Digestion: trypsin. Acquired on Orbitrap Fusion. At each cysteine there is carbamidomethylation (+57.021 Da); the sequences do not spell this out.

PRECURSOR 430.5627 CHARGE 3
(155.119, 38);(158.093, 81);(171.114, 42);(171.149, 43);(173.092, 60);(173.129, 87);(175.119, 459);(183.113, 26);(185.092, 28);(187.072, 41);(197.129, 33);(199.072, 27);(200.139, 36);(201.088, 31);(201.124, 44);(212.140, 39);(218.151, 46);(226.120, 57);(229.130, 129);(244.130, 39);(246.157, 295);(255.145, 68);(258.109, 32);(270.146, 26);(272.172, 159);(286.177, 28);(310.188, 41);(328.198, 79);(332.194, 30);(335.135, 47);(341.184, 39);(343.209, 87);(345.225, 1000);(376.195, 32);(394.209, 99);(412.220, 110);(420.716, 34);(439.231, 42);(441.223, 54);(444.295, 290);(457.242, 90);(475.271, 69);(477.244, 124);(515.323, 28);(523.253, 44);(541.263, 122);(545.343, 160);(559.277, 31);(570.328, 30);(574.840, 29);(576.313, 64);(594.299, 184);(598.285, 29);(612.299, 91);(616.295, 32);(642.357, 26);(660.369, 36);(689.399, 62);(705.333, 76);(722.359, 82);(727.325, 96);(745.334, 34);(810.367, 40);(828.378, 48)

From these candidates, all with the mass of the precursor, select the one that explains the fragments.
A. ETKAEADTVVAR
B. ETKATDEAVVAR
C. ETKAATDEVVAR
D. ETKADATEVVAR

Option A, ETKAEADTVVAR.

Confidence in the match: firm
Peak assignments:
ion	m/z
y1-NH3	158.093
internal VA	171.114
internal AE-CO	173.092
internal TV-CO	173.129
y1	175.119
internal TV-H2O	183.113
internal AD	187.072
internal KA	200.139
internal AE	201.088
internal TV	201.124
y2-NH3	229.130
y2	246.157
y3-NH3	328.198
b3-H2O	341.184
y3	345.225
b4-H2O	412.220
y4	444.295
y9-H2O 2+	457.242
b5-H2O	541.263
y5	545.343
b5	559.277
b6-H2O	612.299
y6-H2O	642.357
y6	660.369
b7-H2O	727.325
b7	745.334
b8-H2O	828.378